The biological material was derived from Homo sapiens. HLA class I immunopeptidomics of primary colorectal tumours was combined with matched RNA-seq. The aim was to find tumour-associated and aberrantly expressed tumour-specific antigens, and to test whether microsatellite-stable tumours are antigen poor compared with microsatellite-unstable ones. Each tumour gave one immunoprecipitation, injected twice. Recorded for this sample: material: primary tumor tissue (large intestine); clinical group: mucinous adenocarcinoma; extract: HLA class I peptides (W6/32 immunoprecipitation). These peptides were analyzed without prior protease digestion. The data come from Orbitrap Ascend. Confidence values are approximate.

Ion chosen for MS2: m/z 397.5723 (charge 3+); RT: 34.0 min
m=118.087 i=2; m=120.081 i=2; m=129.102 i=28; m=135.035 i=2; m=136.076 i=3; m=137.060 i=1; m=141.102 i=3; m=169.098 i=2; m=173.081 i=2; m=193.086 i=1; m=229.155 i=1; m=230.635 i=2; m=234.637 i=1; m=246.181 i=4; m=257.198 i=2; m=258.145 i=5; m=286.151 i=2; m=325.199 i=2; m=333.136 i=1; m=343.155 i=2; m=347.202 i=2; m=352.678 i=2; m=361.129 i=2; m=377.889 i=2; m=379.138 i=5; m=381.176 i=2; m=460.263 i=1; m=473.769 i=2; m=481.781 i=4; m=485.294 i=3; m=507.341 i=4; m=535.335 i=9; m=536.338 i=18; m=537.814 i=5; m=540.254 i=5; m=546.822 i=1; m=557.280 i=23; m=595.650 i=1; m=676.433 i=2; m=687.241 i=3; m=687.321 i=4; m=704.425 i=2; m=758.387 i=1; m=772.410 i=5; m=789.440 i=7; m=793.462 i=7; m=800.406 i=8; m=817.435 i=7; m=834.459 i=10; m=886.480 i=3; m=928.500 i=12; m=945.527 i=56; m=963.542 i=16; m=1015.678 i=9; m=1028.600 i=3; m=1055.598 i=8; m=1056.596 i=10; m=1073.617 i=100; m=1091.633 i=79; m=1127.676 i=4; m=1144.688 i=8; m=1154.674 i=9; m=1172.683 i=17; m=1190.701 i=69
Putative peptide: RERDFLKKV
Est. probability: 0.99
Modifications: none | Chemical formula: C53H91N17O14 | Cleavages seen: 6 of 8 | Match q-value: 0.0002 | Precursor neutral mass: 1189.695 Da
Assigned peaks:
- y1, 118.087
- y2, 246.181
- b2, 286.151
- b4, 557.280
- b5++, 352.678
- b6, 817.435
- b7, 945.527
- b8, 1073.617
- y2-NH3, 229.155
- b4-NH3, 540.254
- b5-NH3, 687.321
- b6-NH3, 800.406
- b7-NH3, 928.500
- b8-NH3, 1056.596
- a6, 789.440
- p, 1190.701
- F immonium, 120.081